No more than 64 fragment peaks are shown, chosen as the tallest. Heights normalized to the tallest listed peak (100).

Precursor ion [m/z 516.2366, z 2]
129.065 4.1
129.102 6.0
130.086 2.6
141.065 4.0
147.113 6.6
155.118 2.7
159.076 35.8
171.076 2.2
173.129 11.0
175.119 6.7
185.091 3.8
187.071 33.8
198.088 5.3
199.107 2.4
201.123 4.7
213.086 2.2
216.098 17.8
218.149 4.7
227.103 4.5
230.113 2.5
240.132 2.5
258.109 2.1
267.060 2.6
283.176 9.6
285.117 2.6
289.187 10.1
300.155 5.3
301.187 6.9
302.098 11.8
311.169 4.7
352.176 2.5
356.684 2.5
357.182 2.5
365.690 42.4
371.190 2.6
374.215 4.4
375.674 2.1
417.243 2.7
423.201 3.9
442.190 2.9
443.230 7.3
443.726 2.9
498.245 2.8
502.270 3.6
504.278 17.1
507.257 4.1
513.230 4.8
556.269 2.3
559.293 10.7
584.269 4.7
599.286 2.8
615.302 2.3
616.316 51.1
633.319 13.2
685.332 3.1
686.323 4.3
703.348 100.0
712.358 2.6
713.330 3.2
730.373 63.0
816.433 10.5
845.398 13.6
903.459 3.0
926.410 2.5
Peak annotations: [(147.113, "y1 +K"), (218.149, "y2 +A"), (289.187, "y3 +A"), (417.243, "y4 +Q"), (504.278, "y5 +S"), (633.319, "y6 +E"), (730.373, "y7 +P"), (365.690, "y7++"), (845.398, "y8 +D"), (423.201, "y8++"), (187.071, "b2 +DA"), (302.098, "b3 +D"), (129.102, "y1-H2O"), (130.086, "y1-NH3"), (201.123, "y2-NH3"), (712.358, "y7-H2O"), (356.684, "y7-H2O++"), (159.076, "a2"), (185.091, "int. DP-CO"), (198.088, "int. SQ-H2O"), (199.107, "int. PE-CO"), (213.086, "int. DP"), (216.098, "int. SQ"), (227.103, "int. PE"), (442.190, "int. PESQ"), (513.230, "int. PESQA"), (584.269, "int. PESQAA")]
Top hit: DADPESQAAK (99%)
Formula: C41H66N12O19 | Calculated mass: 1030.4567 Da | Matched intensity: 52% | Bond coverage: 8 of 9 | From protein: Thioredoxin domain (Amuc_1841, B2UN47) | Organism: Akkermansia muciniphila | Neutral mass: 1030.459 Da | Order taken from the database: D1-A2

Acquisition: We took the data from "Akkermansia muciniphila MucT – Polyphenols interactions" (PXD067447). Biological source: Akkermansia muciniphila ATCC BAA-835. Sample conditions: strain: MucT (ATCC BAA-835); material: cells; medium: basal medium; treatment: vehicle control; time: 12 h. Protease: trypsin. Instrument and fragmentation method: Orbitrap Exploris 480, HCD.